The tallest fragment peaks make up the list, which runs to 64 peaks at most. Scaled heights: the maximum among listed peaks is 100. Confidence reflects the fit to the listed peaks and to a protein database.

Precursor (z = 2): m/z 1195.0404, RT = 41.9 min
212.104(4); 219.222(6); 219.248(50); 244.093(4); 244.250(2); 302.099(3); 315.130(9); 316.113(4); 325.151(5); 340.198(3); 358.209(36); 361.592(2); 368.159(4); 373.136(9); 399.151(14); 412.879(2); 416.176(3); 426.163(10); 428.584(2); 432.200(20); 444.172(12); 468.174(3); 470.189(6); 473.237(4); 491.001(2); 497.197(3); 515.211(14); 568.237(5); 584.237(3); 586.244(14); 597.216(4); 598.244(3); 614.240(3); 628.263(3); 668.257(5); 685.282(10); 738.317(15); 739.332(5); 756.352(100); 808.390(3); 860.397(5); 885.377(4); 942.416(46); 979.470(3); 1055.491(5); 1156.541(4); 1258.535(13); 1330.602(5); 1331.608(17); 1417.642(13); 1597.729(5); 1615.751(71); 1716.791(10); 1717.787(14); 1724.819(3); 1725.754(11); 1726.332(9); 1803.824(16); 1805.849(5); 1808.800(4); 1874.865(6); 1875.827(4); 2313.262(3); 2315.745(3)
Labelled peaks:
358.21: y3 +PNK
473.24: y4 +D
756.35: y7 +PGE
942.42: y9 +GE
1055.49: y10 +I
1156.54: y11 +T
1330.60: y13 +SS
1417.64: y14 +S
1615.75: y16 +PT
808.39: y16^2
1716.79: y17 +T
1803.82: y18 +S
1874.87: y19 +A
315.13: b4
444.17: b5 +E
515.21: b6 +A
586.24: b7 +A
340.20: y3-H2O
739.33: y7-NH3
1597.73: y16-H2O
426.16: b5-H2O
497.20: b6-H2O
568.24: b7-H2O
416.18: a5
212.10: PN internal
244.09: AGD internal
302.10: GDE internal
316.11: DEA internal
373.14: AGDE internal
399.15: PGED internal
1717.79: y17 13C
Suggested sequence: AAGDEAASTPTSSSTIGEPGEDPNK
Estimated confidence: near certain, 99%
Molecular formula: C96H153N27O44; Calculated mass: 2388.0565 Da; Error: +4.1 ppm; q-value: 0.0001; From protein: EG:100G10.7 protein (Spg7, O76867); Neutral mass: 2388.066 Da; Order taken from the database: A1-D4, P10-T11, G17-E18, P19-E21, P23-K25

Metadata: The analysed material came from Drosophila melanogaster. Experimental condition: material: flight muscle. Proteins were digested with trypsin. The spectra come from Q Exactive HF, and fragmentation was by HCD.